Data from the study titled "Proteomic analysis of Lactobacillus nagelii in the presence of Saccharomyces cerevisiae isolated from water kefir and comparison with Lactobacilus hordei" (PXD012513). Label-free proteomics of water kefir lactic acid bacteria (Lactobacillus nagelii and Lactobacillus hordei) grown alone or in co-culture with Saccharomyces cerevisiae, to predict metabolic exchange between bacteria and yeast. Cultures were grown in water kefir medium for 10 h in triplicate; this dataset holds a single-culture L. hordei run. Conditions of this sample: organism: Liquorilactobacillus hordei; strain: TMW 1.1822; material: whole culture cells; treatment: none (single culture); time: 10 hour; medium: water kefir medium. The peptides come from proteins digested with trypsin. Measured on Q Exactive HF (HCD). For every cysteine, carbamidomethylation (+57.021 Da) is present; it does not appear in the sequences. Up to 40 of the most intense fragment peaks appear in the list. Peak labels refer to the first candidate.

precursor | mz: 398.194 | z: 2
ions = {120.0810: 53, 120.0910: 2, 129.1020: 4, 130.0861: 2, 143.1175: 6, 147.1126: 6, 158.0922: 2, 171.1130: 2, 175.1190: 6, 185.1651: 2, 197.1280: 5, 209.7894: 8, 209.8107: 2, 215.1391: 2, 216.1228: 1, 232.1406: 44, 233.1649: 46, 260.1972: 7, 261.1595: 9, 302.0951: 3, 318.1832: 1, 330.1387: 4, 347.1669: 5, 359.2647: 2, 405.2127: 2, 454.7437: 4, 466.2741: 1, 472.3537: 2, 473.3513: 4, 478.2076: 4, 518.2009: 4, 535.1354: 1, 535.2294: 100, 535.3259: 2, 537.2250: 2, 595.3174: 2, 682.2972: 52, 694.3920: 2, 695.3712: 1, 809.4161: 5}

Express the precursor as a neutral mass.
It is 794.373 Da, since (m/z − 1.00728) × 2 gives that value.

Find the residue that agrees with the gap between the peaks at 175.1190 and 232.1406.
The difference is 57.0216, which corresponds to glycine (G), residue mass 57.0215.

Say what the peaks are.
  175.1190 y1 +R
  232.1406 y2 +G
  347.1669 y3 +D
  478.2076 y4 +M
  535.2294 y5 +G
  682.2972 y6 +F
  261.1595 b2 +IF
  318.1832 b3 +G
  158.0922 y1-NH3
  330.1387 y3-NH3
  518.2009 y5-NH3
  233.1649 a2
  120.0810 imm F

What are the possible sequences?
IFGMDGR [99%]

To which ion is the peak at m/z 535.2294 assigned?
The signal at m/z 535.2294 is annotated y5: the last 5 residues (GMDGR), charge 1+.

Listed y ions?
y1, y2, y3, y4, y5 and y6.

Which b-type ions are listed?
b2 and b3.